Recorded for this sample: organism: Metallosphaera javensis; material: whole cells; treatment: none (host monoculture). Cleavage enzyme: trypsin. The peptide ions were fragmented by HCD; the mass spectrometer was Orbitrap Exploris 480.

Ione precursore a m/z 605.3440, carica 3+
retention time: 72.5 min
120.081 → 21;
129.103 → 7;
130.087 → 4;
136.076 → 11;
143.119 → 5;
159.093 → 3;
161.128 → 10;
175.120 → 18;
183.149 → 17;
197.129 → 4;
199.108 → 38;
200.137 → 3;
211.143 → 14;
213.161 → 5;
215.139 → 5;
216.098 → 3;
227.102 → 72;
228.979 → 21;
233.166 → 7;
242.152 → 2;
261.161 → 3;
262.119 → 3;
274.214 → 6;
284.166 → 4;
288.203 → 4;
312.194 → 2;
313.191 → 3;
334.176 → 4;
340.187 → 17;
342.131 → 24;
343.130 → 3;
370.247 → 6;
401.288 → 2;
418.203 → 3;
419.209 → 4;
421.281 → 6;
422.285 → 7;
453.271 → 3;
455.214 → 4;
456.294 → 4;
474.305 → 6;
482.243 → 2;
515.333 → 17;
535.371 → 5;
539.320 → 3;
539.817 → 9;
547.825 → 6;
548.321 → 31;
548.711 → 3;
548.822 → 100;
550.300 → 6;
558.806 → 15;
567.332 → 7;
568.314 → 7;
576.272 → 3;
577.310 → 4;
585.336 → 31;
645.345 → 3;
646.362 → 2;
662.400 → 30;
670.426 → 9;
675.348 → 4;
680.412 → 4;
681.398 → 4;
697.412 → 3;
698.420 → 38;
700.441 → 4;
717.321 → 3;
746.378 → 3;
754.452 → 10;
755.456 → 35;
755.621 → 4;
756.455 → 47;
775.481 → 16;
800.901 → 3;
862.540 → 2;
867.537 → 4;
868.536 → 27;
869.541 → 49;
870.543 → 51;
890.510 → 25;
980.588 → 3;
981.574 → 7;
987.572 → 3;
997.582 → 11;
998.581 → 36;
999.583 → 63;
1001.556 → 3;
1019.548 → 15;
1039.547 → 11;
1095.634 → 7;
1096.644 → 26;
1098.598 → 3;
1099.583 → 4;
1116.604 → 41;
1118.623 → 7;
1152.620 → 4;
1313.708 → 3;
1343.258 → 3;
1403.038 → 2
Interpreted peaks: 175.120 [y1 +R] | 288.203 [y2 +I] | 401.288 [y3 +L] | 515.333 [y4 +N] | 662.400 [y5 +F] | 775.481 [y6 +L] | 890.510 [y7 +D] | 1019.548 [y8 +E] | 1116.604 [y9 +P] | 558.806 [y9^2] | 370.247 [b4] | 585.336 [b6 +SQ] | 698.420 [b7 +I] | 1039.547 [b10 +PED] | 1152.620 [b11 +L] | 1001.556 [y8-18] | 1098.598 [y9-18] | 1099.583 [y9-17] | 550.300 [y9-17^2] | 567.332 [b6-18] | 568.314 [b6-17] | 284.166 [b6-18^2] | 680.412 [b7-18] | 681.398 [b7-17] | 670.426 [a7] | 242.152 [GLA internal] | 340.187 [IPE internal] | 342.131 [PED internal] | 455.214 [IPED internal] | 120.081 [Imm-F]
Match: KGLASQIPEDLFNLIR, secure
Elemental formula: C82H136N22O24; Explained intensity: 31%; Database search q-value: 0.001; Neutral mass: 1813.010 Da; Residues whose order the peaks leave open: K1-A4, S5-Q6